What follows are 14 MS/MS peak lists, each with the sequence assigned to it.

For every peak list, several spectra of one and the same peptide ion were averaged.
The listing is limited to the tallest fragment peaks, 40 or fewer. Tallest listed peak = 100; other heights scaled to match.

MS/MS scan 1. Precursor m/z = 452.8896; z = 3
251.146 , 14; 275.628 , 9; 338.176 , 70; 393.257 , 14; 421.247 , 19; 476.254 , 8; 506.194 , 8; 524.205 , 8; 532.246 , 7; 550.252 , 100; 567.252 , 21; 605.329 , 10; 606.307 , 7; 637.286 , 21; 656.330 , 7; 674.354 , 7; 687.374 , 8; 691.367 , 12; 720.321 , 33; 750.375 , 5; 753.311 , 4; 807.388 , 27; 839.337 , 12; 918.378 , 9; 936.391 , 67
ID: GLLHPSSDPDYR
Confidence: strong
PTMs: none
Molecular formula: C59H89N17O20
Matched intensity: 72%
Identified fragments: 251.146 = int. LH | 275.628 = y4++ | 338.176 = y2 | 393.257 = a4 | 421.247 = b4 | 532.246 = y4-H2O | 550.252 = y4 | 605.329 = b6 | 674.354 = b7-H2O | 807.388 = b8 | 839.337 = y7 | 918.378 = y8-H2O | 936.391 = y8

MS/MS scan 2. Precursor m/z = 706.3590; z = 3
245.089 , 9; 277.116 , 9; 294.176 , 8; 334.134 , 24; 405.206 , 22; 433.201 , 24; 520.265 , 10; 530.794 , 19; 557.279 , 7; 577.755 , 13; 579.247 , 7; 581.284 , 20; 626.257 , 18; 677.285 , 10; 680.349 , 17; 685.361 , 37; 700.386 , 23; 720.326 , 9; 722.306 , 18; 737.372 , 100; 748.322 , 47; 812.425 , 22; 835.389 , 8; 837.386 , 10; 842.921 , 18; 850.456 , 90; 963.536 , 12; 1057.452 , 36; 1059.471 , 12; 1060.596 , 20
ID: FEGVPM(ox)APPDPILGVSEAFK
Confidence: very strong
PTMs: oxidation on M6
Molecular formula: C98H149N21O29S
Matched intensity: 80%
Identified fragments: 245.089 = int. PM(ox) | 277.116 = b2 | 294.176 = y2 | 334.134 = b3 | 405.206 = a4 | 433.201 = b4 | 520.265 = int. PPDPI | 530.794 = y10++ | 581.284 = y5 | 677.285 = b6 | 680.349 = y6 | 685.361 = y13++ | 720.326 = a7 | 737.372 = y7 | 748.322 = b7 | 842.921 = y16++ | 850.456 = y8 | 963.536 = y9 | 1057.452 = b10 | 1060.596 = y10

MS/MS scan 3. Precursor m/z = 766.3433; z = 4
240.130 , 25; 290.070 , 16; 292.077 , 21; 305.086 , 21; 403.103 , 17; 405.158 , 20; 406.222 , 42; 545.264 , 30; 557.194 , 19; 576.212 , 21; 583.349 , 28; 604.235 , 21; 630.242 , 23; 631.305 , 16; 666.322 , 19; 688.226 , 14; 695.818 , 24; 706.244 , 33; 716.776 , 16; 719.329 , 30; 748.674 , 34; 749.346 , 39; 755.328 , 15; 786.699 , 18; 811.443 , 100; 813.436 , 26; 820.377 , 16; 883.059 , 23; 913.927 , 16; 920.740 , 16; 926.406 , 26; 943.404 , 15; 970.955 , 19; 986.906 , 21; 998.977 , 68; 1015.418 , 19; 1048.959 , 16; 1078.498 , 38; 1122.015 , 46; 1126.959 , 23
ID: EGVEC(cam)MLSC(cam)GLWLHN(deam)ADYDPMTHVVK
Confidence: strong
PTMs: carbamidomethylation on C5, carbamidomethylation on C9 and deamidation on N15
Molecular formula: C132H200N34O42S4
Matched intensity: 50%
Identified fragments: 292.077 = int. C(cam)M | 305.086 = int. SC(cam)G | 405.158 = int. C(cam)ML | 406.222 = y7++ | 545.264 = y9++ | 557.194 = b5-H2O | 583.349 = y5 | 666.322 = y17+++ | 688.226 = b6-H2O | 695.818 = y12++ | 706.244 = b6 | 748.674 = y19+++ | 755.328 = y13-H2O++ | 811.443 = y7 | 913.927 = y15++ | 926.406 = y23+++ | 998.977 = y17++

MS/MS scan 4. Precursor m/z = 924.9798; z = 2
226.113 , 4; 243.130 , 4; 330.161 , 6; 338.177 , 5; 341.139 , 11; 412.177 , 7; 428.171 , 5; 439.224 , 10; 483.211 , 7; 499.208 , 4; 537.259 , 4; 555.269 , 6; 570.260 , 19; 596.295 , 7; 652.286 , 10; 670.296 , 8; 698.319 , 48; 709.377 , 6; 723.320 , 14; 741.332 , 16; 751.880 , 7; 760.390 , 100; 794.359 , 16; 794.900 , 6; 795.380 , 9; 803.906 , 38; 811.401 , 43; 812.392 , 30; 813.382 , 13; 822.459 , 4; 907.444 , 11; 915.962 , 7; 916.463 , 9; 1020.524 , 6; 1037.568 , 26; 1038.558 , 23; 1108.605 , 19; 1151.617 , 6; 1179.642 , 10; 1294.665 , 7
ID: ELSPQDAALLIQMTYR
Confidence: very strong
PTMs: none
Molecular formula: C81H133N21O26S
Matched intensity: 96%
Identified fragments: 226.113 = int. PQ | 243.130 = b2 | 330.161 = b3 | 338.177 = y2 | 341.139 = int. PQD | 412.177 = int. PQDA | 428.171 = int. SPQD | 439.224 = y3 | 483.211 = int. PQDAA | 537.259 = b5-H2O | 555.269 = b5 | 570.260 = y4 | 596.295 = int. PQDAAL | 652.286 = b6-H2O | 670.296 = b6 | 698.319 = y5 | 723.320 = b7-H2O | 741.332 = b7 | 751.880 = y13-NH3++ | 760.390 = y13++ | 794.359 = b8-H2O | 794.900 = y14-H2O++ | 803.906 = y14++ | 811.401 = y6 | 812.392 = y6 13C | 813.382 = y6 13C2 | 907.444 = b9-H2O | 915.962 = p-H2O++ | 916.463 = p-NH3++ | 1020.524 = b10-H2O | 1037.568 = y8 | 1038.558 = y8 13C | 1108.605 = y9 | 1151.617 = b11 | 1179.642 = y10 | 1294.665 = y11

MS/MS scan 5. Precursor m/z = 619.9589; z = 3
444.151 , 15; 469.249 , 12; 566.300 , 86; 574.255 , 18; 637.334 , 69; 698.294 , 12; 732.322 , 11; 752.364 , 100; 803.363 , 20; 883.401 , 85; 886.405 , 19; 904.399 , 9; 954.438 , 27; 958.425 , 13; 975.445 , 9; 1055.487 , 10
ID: GANM(ox)AITGATAMDAPFFR
Confidence: very strong
PTMs: oxidation on M4
Molecular formula: C80H124N22O25S2
Matched intensity: 98%
Identified fragments: 444.151 = b5-NH3 | 469.249 = y3 | 566.300 = y4 | 574.255 = b6 | 637.334 = y5 | 732.322 = b8 | 752.364 = y6 | 803.363 = b9 | 883.401 = y7 | 886.405 = b10-H2O | 904.399 = b10 | 954.438 = y8 | 958.425 = b11-NH3 | 975.445 = b11 | 1055.487 = y9

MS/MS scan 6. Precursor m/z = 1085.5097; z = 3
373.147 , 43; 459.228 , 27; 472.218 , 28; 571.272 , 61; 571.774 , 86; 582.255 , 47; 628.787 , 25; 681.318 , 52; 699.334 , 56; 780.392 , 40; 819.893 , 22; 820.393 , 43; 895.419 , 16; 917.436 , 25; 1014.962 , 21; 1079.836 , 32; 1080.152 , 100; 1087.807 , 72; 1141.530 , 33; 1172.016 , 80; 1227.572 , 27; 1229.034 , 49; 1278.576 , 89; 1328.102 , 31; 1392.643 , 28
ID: EWGVQVVDWQTQC(cam)PTLADPGAPC(cam)ALHYR
Confidence: strong
PTMs: carbamidomethylation on C13 and carbamidomethylation on C23
Molecular formula: C144H212N40O43S2
Matched intensity: 69%
Identified fragments: 373.147 = b3 | 472.218 = b4 | 571.272 = y10++ | 571.774 = y10++ 13C | 582.255 = b5-H2O | 628.787 = y11++ | 681.318 = b6-H2O | 699.334 = b6 | 780.392 = b7-H2O | 819.893 = y15++ | 820.393 = y15++ 13C | 895.419 = b8-H2O | 1079.836 = p-NH3+++ | 1141.530 = y10 | 1227.572 = b10 | 1229.034 = y21++ | 1278.576 = y22++ | 1328.102 = y23++

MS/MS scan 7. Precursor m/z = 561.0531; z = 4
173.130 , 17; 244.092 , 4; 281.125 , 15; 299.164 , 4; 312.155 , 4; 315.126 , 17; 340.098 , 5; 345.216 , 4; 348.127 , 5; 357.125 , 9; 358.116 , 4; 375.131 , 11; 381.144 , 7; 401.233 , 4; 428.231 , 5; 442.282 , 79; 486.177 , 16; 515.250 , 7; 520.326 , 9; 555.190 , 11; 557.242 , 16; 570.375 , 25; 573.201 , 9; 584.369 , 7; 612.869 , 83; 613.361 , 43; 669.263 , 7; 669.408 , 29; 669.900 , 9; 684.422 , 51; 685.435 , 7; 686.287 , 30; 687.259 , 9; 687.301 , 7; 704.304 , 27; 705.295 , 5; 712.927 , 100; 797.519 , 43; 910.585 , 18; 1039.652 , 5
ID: ENMESLISIGQELLNKPVAR
Confidence: very strong
PTMs: none
Molecular formula: C96H165N27O32S
Matched intensity: 84%
Identified fragments: 244.092 = b2 | 345.216 = y3 | 348.127 = int. MES | 357.125 = b3-H2O | 358.116 = b3-NH3 | 375.131 = b3 | 442.282 = y4 | 486.177 = b4-H2O | 520.326 = y9++ | 570.375 = y5 | 573.201 = b5-H2O | 584.369 = y10++ | 612.869 = y11++ | 613.361 = y11++ 13C | 669.408 = y12++ | 669.900 = y12++ 13C | 684.422 = y6 | 685.435 = y6 13C | 686.287 = b6-H2O | 687.259 = b6-NH3 | 687.301 = b6-H2O 13C | 704.304 = b6 | 712.927 = y13++ | 797.519 = y7 | 910.585 = y8 | 1039.652 = y9

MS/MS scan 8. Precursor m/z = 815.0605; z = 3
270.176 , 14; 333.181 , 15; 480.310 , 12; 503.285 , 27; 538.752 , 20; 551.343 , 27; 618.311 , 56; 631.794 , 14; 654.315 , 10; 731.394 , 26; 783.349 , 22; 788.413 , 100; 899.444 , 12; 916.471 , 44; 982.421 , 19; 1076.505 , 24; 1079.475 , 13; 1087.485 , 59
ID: GLVPLPGSNNESW(ox)C(cam)QGLDGLASR
Confidence: strong
PTMs: oxidation on W13 and carbamidomethylation on C14
Molecular formula: C103H163N31O36S
Matched intensity: 83%
Identified fragments: 270.176 = b3 | 333.181 = y3 | 480.310 = b5 | 503.285 = y5 | 538.752 = y10++ | 618.311 = y6 | 731.394 = y7 | 788.413 = y8 | 899.444 = y9-NH3 | 916.471 = y9 | 982.421 = y18++ | 1076.505 = y10 | 1087.485 = y20++

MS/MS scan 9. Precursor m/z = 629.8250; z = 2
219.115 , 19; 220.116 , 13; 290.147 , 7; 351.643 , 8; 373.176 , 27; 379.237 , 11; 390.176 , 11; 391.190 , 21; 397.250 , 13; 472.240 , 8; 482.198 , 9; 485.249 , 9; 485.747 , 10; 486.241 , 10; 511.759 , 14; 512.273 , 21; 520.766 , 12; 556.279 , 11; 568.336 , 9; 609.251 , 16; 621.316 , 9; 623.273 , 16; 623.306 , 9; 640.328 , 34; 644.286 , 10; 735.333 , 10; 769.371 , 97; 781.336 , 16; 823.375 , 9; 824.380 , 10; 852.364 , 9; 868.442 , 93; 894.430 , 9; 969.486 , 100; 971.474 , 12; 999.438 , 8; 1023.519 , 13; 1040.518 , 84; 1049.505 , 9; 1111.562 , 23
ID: FAATVEQN(deam)HLK
Confidence: very strong
PTMs: deamidation on N8
Molecular formula: C56H87N15O18
Matched intensity: 79%
Identified fragments: 219.115 = b2 | 290.147 = b3 | 373.176 = b4-H2O | 379.237 = y3-H2O | 391.190 = b4 | 397.250 = y3 | 472.240 = b5-H2O | 485.249 = y8++ | 485.747 = y8++ 13C | 486.241 = y8++ 13C2 | 511.759 = y9-H2O++ | 512.273 = y4 | 520.766 = y9++ | 556.279 = y10++ | 621.316 = p-NH3++ | 623.306 = y5-NH3 | 640.328 = y5 | 769.371 = y6 | 868.442 = y7 | 969.486 = y8 | 999.438 = b9 | 1023.519 = y9-NH3 | 1040.518 = y9 | 1111.562 = y10

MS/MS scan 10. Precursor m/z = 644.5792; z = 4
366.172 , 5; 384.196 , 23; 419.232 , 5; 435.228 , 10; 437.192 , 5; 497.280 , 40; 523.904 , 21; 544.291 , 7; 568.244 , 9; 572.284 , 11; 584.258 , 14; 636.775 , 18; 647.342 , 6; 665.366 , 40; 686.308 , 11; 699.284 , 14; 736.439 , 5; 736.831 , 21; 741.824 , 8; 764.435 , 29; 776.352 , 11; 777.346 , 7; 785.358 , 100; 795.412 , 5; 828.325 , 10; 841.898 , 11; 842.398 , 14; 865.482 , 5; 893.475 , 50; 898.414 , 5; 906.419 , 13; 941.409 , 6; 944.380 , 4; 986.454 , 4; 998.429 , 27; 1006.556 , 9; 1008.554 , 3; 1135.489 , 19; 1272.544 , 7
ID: FVHLPAVELPTVHHGLEDFMMR
Confidence: very strong
PTMs: none
Molecular formula: C118H179N31O30S2
Matched intensity: 91%
Identified fragments: 384.196 = b3 | 419.232 = int. HLPA | 435.228 = int. PTVH | 437.192 = y3 | 497.280 = b4 | 523.904 = y13+++ | 568.244 = y9++ | 572.284 = int. PTVHH | 584.258 = y4 | 636.775 = y10++ | 665.366 = b6 | 686.308 = y11++ | 699.284 = y5 | 736.439 = a7 | 736.831 = y12++ | 764.435 = b7 | 776.352 = y13-H2O++ | 785.358 = y13++ | 828.325 = y6 | 841.898 = y14++ | 842.398 = y14++ 13C | 865.482 = a8 | 893.475 = b8 | 906.419 = y15++ | 941.409 = y7 | 998.429 = y8 | 1006.556 = b9 | 1135.489 = y9 | 1272.544 = y10

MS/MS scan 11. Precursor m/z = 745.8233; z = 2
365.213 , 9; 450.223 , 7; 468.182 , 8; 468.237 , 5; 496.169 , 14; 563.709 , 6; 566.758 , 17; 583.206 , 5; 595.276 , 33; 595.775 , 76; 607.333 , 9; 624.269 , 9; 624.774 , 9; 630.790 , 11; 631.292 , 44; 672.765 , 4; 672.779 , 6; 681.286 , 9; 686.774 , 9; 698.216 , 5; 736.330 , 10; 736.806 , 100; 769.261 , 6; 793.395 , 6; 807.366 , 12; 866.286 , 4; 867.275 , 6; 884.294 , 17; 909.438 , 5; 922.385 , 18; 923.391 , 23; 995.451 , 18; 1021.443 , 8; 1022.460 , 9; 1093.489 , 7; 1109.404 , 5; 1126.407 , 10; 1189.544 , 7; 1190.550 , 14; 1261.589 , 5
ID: ENDHSDADIEFAK
Confidence: very strong
PTMs: none
Molecular formula: C62H91N17O26
Matched intensity: 46%
Identified fragments: 365.213 = y3 | 468.182 = a4 | 496.169 = b4 | 563.709 = b10++ | 566.758 = y10++ | 583.206 = b5 | 607.333 = y5 | 624.269 = y11++ | 624.774 = y11++ 13C | 672.765 = b12++ | 672.779 = y12-NH3++ | 681.286 = y12++ | 698.216 = b6 | 736.806 = p-H2O++ | 769.261 = b7 | 793.395 = y7 | 866.286 = b8-H2O | 884.294 = b8 | 995.451 = y9 | 1126.407 = b10

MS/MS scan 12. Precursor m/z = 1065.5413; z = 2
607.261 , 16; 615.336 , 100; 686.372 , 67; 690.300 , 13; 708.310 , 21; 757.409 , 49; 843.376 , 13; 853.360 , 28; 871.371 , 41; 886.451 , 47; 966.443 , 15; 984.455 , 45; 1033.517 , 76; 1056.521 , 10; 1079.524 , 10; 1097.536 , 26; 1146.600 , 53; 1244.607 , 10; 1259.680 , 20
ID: GFLSSDTYIIFEAAPNSGIK
Confidence: strong
PTMs: none
Molecular formula: C98H148N22O31
Matched intensity: 100%
Identified fragments: 607.261 = b6 | 615.336 = y6 | 686.372 = y7 | 690.300 = b7-H2O | 708.310 = b7 | 757.409 = y8 | 843.376 = a8 | 853.360 = b8-H2O | 871.371 = b8 | 886.451 = y9 | 966.443 = b9-H2O | 984.455 = b9 | 1033.517 = y10 | 1056.521 = p-H2O++ | 1079.524 = b10-H2O | 1097.536 = b10 | 1146.600 = y11 | 1244.607 = b11 | 1259.680 = y12

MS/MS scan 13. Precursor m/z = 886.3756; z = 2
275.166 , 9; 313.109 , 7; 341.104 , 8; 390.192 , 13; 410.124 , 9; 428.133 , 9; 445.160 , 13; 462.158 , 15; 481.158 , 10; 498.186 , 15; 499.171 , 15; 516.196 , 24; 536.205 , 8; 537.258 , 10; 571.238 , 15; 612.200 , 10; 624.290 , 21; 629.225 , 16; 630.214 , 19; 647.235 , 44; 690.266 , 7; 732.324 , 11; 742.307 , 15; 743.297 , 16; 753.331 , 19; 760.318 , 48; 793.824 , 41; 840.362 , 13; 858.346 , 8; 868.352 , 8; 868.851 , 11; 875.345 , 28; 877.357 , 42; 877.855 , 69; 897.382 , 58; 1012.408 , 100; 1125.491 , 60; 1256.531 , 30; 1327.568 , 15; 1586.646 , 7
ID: GQN(deam)GSAMIDGSESFDGAK
Confidence: very strong
PTMs: deamidation on N3
Molecular formula: C71H110N20O31S
Matched intensity: 88%
Identified fragments: 275.166 = y3 | 341.104 = b4-NH3 | 390.192 = y4 | 428.133 = b5-NH3 | 445.160 = b5 | 498.186 = b6-H2O | 499.171 = b6-NH3 | 516.196 = b6 | 537.258 = y5 | 624.290 = y6 | 629.225 = b7-H2O | 630.214 = b7-NH3 | 647.235 = b7 | 732.324 = a8 | 742.307 = b8-H2O | 743.297 = b8-NH3 | 753.331 = y7 | 760.318 = b8 | 793.824 = y16++ | 840.362 = y8 | 875.345 = b9 | 877.357 = p-H2O++ | 877.855 = p-NH3++ | 897.382 = y9 | 1012.408 = y10 | 1125.491 = y11 | 1256.531 = y12 | 1327.568 = y13 | 1586.646 = y16

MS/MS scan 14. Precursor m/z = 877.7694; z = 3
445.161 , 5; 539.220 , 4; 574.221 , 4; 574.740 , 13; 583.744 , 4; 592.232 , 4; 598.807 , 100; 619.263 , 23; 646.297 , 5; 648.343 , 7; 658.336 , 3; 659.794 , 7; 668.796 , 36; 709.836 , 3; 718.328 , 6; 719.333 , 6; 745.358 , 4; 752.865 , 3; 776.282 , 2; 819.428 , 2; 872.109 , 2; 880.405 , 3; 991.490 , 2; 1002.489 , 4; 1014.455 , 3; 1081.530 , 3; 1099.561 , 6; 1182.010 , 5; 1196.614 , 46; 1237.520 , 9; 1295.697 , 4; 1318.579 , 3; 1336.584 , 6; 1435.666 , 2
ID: EEWFSDTVTAAVVPPNIDSAEVVR
Confidence: strong
PTMs: none
Molecular formula: C117H179N29O40
Matched intensity: 59%
Identified fragments: 445.161 = b3 | 574.221 = b4-H2O | 592.232 = b4 | 598.807 = y11++ | 648.343 = y12++ | 776.282 = b6-H2O | 819.428 = y16++ | 1099.561 = y10 | 1196.614 = y11 | 1237.520 = b11 | 1295.697 = y12 | 1318.579 = b12-H2O | 1336.584 = b12 | 1435.666 = b13

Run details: The sample derives from Zea mays. Fragmentation was done with CID.